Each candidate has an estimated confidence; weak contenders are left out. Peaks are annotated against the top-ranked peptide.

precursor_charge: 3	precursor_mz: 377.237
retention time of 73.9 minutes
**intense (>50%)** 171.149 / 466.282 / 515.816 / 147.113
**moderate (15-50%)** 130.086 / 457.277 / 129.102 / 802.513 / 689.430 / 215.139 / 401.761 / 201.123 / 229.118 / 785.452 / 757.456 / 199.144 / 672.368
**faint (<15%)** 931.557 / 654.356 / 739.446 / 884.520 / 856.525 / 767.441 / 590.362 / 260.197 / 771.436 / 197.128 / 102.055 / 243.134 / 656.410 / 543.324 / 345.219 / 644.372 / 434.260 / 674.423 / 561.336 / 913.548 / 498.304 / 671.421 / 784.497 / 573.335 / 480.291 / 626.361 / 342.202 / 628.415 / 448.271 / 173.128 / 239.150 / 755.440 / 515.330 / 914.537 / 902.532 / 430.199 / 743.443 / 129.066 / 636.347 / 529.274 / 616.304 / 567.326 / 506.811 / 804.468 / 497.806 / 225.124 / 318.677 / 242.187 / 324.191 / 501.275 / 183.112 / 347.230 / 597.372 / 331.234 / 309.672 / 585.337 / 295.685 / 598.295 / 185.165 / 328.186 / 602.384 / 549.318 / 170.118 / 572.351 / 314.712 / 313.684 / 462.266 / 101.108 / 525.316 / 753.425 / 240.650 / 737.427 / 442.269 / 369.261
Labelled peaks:
  147.113 y1
  260.197 y2
  347.230 y3
  434.260 y4
  590.362 y5
  295.685 y5++
  689.430 y6
  345.219 y6++
  802.513 y7
  401.761 y7++
  931.557 y8
  466.282 y8++
  515.816 y9++
  199.144 b2
  328.186 b3
  129.102 y1-H2O
  130.086 y1-NH3
  242.187 y2-H2O
  572.351 y5-H2O
  573.335 y5-NH3
  671.421 y6-H2O
  784.497 y7-H2O
  913.548 y8-H2O
  914.537 y8-NH3
  457.277 y8-H2O++
  506.811 y9-H2O++
  171.149 a2
  173.128 int. SL-CO
  183.112 int. SL-H2O
  201.123 int. SL
  215.139 int. EI-CO
  225.124 int. EI-H2O
  229.118 int. VE
  243.134 int. EI
  324.191 int. VEI-H2O
  342.202 int. VEI
  369.261 int. IVR
  498.304 int. EIVR
  101.108 imm K
  102.055 imm E
Call: VVEIVRSSLK
Match probability: 99%
PTMs: none | Chemical formula: C50H92N14O15 | Monoisotopic mass: 1128.6867 Da | Explained intensity: 77% | Protein match: D-beta-hydroxybutyrate dehydrogenase, mitochondrial (BDH1, Q02338) | Location: 123-132 | Taxon: Homo sapiens | Neutral mass: 1128.689 Da | Order taken from the database: none

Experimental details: Biological source: Homo sapiens. Recorded for this sample: method: Q Exactive, LC-MS/MS. Protease for the digest: trypsin. Ion dissociation was performed by HCD.